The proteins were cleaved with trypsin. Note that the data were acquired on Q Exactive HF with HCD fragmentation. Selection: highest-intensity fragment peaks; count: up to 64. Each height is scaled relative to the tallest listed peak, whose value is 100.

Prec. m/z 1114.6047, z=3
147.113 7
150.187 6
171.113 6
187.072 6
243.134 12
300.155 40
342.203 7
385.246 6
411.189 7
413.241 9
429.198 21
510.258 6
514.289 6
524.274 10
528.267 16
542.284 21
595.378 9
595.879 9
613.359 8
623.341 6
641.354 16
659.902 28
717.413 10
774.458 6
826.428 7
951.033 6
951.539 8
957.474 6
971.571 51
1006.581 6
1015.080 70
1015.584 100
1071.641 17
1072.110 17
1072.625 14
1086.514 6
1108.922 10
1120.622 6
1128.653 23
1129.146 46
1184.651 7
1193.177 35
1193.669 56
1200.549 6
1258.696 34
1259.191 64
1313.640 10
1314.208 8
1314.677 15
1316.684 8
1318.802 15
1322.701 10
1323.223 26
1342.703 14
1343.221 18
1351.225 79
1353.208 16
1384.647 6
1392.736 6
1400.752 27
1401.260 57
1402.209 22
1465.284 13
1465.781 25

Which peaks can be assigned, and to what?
{"1015.584": "y18++ M+1", "1351.225": "y24++", "1015.080": "y18++", "1259.191": "y22++ M+1", "1401.260": "y25++ M+1", "1193.669": "y21++ M+1", "971.571": "y17++", "1129.146": "y20++ M+1", "300.155": "b3", "1193.177": "y21++", "1258.696": "y22++", "659.902": "y11++", "1400.752": "y25++", "1465.781": "y26++ M+1", "1128.653": "y20++", "542.284": "b5", "429.198": "int(GELE)", "1071.641": "y19++", "641.354": "b6", "1318.802": "y11", "1342.703": "y24-NH3++", "1465.284": "y26++", "243.134": "int(EL)", "1313.640": "b12", "524.274": "b5-H2O", "1108.922": "prec-NH3+++", "1322.701": "y23++", "717.413": "y12++", "595.879": "y10++ M+1", "595.378": "y10++", "413.241": "b4", "1314.208": "y23-NH3++", "613.359": "a6", "1184.651": "y21-NH3++", "826.428": "b8", "147.113": "y1", "342.203": "int(LEV)", "1006.581": "y18-NH3++", "623.341": "b6-H2O", "1086.514": "b10", "171.113": "b2", "514.289": "a5", "385.246": "a4", "957.474": "b9", "187.072": "int(GE)", "1200.549": "b11"}

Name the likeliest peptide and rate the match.
- IGELEVGQMENISPGQIIDEPIRPVNIPRK	almost certain, 99%

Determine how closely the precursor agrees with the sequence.
The mass error is +3.3 ppm, as the calculated m/z is 1114.6010.

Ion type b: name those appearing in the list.
b2, b3, b4, b5, b6, b8, b9, b10, b11 and b12.

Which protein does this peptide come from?
Unconventional myosin-Va (Myo5a, Q99104), residues 1438 to 1467.